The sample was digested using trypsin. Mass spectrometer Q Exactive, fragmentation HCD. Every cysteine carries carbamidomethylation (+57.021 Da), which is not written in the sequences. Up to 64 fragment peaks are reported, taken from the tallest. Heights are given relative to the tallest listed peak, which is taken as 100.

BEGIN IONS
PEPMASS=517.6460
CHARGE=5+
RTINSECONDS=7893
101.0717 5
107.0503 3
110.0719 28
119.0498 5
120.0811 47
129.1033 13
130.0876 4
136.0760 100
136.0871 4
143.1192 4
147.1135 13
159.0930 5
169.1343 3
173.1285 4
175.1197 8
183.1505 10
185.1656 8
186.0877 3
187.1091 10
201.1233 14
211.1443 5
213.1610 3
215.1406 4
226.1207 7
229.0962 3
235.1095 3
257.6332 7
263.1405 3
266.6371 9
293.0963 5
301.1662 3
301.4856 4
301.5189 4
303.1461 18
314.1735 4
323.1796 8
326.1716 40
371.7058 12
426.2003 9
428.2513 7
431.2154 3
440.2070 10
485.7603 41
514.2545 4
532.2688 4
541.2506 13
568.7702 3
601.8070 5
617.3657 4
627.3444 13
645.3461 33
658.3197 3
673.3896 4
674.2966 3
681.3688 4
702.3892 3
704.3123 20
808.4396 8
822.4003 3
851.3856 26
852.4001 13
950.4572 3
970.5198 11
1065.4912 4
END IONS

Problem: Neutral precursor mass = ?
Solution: 2583.194 Da [(m/z − 1.00728) × 5].

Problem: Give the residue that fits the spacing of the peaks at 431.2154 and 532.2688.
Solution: Gap 101.0534: threonine (T), residue mass 101.0477.

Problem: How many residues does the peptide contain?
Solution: 22 residues in total.

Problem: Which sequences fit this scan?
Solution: HVGHTLPLDYSNNADVFYTHHF
Match confidence: confident
Close rivals: none found

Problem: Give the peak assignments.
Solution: 110.07 = imm. H, 120.08 = imm. F, 136.08 = imm. Y, 183.15 = internal LP-28, 186.09 = internal NA, 211.14 = internal LP, 215.14 = internal TL, 229.10 = internal NN, 257.63 = b5-18^2, 266.64 = b5^2, 303.15 = y2, 314.17 = b6-18^2, 323.18 = b6^2, 326.17 = internal PLD, 371.71 = b7^2, 426.20 = y6^2, 428.25 = b8^2, 431.22 = b4, 440.21 = y3, 485.76 = b9^2, 514.25 = b5-18, 532.27 = b5, 541.25 = y4, 568.77 = y9^2, 601.81 = b11-18^2, 627.34 = b6-18, 645.35 = b6, 674.30 = y11-17^2, 704.31 = y5, 851.39 = y6, 950.46 = y7, 970.52 = b9, 1065.49 = y8

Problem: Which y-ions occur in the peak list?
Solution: y2, y3, y4, y5, y6, y7, y8 and y9.

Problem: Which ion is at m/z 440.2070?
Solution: m/z 440.2070 is assigned as y3, that is, the last 3 residues (HHF), charge 1+.

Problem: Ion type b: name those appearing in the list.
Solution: b4, b5, b6, b7, b8 and b9.